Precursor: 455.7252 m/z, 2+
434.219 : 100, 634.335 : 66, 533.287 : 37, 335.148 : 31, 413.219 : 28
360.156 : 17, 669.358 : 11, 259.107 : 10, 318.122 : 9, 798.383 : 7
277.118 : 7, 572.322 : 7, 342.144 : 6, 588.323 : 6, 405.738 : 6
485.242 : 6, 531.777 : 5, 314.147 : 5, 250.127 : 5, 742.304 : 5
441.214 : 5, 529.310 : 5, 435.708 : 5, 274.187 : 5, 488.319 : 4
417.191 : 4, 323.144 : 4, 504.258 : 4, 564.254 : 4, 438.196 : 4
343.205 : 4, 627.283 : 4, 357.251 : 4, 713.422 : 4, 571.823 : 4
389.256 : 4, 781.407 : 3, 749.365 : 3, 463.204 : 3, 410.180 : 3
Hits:
#1 EFTVVC(cam)R: very high
Formula: C39H63N11O12S
Calculated mass: 909.4378 Da
Mass error: -2.2 ppm
Matched intensity: 63%
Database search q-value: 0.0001
Observed mass: 909.436 Da
Order taken from the database: C6-R7
Peak labels: 335.148 y2, 434.219 y3, 533.287 y4, 634.335 y5, 781.407 y6, 277.118 b2, 318.122 y2-NH3, 417.191 y3-NH3, 259.107 b2-H2O, 360.156 b3-H2O

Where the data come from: Sample source (organism): Myxococcus xanthus. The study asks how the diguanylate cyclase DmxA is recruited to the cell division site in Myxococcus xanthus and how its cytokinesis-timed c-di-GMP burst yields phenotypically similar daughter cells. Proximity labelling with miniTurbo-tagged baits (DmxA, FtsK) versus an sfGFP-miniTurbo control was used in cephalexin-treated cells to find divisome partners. Recorded for this sample: material: cells; treatment: biotin 100 µM and cephalexin 35 µg/ml; time: 4 h; medium: 1% CTT liquid medium; extract: streptavidin enrichment of biotinylated proteins, on-bead tryptic digest. Digest: trypsin. Note that the data were acquired on Orbitrap Exploris 480 with HCD fragmentation.